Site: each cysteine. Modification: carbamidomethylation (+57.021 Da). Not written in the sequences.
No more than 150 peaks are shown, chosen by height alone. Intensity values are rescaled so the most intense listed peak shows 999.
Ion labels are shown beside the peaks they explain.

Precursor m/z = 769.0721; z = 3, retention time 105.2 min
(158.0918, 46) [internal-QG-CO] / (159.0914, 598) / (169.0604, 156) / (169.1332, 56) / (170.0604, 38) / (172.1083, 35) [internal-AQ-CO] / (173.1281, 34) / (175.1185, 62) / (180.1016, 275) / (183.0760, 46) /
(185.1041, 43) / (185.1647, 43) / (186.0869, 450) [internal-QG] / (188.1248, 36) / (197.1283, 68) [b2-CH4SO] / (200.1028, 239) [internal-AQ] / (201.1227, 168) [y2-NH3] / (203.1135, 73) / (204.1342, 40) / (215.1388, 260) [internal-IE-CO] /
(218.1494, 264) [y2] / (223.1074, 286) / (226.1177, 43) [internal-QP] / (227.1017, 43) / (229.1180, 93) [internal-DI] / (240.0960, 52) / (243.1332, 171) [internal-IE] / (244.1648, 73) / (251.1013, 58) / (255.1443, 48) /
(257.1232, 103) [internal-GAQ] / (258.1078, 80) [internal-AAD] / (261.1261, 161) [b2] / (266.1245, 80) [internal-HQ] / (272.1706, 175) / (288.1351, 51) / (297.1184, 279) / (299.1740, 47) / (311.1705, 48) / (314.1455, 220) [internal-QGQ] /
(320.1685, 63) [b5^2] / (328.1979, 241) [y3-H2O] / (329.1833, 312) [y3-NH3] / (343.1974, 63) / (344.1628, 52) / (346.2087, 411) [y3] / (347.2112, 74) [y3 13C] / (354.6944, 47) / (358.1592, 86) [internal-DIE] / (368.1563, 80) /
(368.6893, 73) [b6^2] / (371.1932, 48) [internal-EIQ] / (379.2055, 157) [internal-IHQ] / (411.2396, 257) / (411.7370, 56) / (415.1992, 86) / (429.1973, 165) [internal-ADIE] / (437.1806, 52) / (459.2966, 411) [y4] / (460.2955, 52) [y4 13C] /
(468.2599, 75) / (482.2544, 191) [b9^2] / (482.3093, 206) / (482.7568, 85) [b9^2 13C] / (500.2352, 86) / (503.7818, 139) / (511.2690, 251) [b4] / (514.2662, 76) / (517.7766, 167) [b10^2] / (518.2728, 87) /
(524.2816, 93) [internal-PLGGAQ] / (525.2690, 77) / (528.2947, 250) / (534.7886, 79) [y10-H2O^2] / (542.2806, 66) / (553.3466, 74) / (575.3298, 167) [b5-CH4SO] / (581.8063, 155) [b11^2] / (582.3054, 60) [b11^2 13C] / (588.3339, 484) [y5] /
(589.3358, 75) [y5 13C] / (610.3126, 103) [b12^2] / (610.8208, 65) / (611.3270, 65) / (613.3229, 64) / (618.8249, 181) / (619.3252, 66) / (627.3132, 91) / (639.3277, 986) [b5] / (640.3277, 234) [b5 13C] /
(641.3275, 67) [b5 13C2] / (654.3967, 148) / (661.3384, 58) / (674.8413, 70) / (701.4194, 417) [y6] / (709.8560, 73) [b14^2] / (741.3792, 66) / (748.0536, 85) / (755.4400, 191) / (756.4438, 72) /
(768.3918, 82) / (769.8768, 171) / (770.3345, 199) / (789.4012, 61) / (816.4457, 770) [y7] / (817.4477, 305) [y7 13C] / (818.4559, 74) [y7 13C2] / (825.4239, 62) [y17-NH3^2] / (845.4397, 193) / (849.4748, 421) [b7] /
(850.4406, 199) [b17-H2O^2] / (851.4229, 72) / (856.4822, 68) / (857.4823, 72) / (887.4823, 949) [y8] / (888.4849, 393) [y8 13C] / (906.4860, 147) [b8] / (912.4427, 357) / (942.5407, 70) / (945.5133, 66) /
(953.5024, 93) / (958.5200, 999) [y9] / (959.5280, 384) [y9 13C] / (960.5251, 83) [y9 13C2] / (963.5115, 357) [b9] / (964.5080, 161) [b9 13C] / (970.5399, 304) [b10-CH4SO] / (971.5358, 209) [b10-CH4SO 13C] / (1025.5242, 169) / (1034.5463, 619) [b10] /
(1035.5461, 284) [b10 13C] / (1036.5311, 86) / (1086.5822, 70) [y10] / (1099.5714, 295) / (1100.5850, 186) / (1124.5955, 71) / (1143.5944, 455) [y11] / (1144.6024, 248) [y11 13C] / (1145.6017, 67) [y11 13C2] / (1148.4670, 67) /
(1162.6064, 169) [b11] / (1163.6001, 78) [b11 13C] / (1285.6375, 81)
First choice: IM(ox)IHQPLGGAQGQAADIEIQAK
Reliability: 99%
Also possible: n/a
Modifications: oxidation on M2; Molecular formula: C99H165N29O32S; Mass error: +2.1 ppm; Precursor neutral mass: 2304.194 Da

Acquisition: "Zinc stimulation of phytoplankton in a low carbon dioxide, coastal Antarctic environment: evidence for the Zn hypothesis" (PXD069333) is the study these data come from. Conditions of this sample: organism: marine phytoplankton community (marine metagenome); material: seawater particulate biomass on GFF filter; setting: coastal Antarctic surface ocean, shipboard incubation; treatment: unamended control. Digest: trypsin. Acquisition instrument: Orbitrap Fusion.